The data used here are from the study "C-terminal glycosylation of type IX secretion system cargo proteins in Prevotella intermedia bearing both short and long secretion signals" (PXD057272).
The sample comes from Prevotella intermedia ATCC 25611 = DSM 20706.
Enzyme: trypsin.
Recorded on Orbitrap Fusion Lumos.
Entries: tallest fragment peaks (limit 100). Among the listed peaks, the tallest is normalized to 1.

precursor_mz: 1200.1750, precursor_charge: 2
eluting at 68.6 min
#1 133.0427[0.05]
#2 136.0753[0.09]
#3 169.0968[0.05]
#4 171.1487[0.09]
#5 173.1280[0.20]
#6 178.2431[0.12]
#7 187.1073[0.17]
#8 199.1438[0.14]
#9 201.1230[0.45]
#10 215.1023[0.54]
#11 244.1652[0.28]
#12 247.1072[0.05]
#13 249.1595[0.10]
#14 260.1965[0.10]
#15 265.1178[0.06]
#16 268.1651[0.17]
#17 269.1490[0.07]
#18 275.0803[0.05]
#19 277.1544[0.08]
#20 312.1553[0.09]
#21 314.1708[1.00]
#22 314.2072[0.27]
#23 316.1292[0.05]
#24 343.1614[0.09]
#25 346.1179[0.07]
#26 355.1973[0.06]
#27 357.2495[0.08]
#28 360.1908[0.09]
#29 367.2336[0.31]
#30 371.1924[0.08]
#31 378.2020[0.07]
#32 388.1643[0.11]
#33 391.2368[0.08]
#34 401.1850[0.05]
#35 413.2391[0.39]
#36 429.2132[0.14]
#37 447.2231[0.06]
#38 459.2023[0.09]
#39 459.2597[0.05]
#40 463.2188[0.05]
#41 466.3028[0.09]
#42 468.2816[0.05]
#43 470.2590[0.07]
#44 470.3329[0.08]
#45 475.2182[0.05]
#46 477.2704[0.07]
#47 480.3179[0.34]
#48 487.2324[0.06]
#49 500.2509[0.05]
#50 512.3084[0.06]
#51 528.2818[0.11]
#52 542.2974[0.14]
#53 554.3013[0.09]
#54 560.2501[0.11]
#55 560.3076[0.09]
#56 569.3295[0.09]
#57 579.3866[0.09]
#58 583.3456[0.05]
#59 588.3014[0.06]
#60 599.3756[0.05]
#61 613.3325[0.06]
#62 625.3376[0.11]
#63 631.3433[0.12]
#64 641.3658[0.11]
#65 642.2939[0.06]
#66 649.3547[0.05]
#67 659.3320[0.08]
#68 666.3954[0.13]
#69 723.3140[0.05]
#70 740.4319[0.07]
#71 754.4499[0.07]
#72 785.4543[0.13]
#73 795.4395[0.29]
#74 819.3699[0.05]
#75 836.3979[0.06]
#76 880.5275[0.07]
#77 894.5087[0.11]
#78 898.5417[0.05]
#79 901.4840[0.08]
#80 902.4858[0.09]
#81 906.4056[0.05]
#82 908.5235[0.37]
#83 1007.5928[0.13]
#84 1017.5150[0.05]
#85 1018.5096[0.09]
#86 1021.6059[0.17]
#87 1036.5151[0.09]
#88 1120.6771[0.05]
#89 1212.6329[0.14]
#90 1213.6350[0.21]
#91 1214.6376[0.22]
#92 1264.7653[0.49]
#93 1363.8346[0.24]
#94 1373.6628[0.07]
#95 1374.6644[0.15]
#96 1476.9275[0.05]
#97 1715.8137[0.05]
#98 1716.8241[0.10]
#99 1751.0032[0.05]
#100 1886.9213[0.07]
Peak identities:
- 133.04: imm C(cam)
- 136.08: imm Y
- 173.13: a(2)
- 201.12: b(2)
- 244.17: y(2)
- 268.17: int. VPA
- 314.21: b(3)
- 346.12: int. AC(+57.02)N
- 357.25: y(3)
- 360.19: int. LYT-H2O
- 367.23: int. VPAV
- 378.20: int. LYT
- 388.16: int. C(+57.02)NI
- 429.21: int. IWE
- 459.20: int. AC(+57.02)NI
- 459.26: b(4)-H2O
- 470.33: y(4)
- 477.27: b(4)
- 480.32: int. PAVVI
- 487.23: int. C(+57.02)NIV
- 528.28: int. VIWE
- 542.30: int. IWEL
- 560.31: b(5)-H2O
- 599.38: y(5)
- 631.34: b(6)-H2O
- 649.35: b(6)
- 666.40: int. PAVVIW
- 785.45: y(6)
- 880.53: y(7)-H2O
- 898.54: y(7)
- 906.41: b(8)-NH3
- 1018.51: b(9)-H2O
- 1036.52: b(9)
- 1264.77: y(11)
- 1363.83: y(12)
- 1476.93: y(13)
- 1751.00: y(15)
Interpretation: TVLYTAC(+57.02)NIVPAVVIWELLPK [99%]
Calculated monoisotopic mass: 2398.3334 Da | Mass error: +0.8 ppm | Backbone bonds with an ion: 13 of 20 | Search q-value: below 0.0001 | Precursor neutral mass: 2398.335 Da
Likely interfering peptide: DVVVVGINDLC(+57.02)PVDYLAYMLK, 2+, precursor 1198.61. Ions: b(2) 215.10, y(2) 260.20, b(3) 314.17, y(3) 391.24, b(4) 413.24, b(5) 512.31, y(4) 554.30, b(6) 569.33, y(5) 625.34, y(7) 901.48, y(10) 1212.63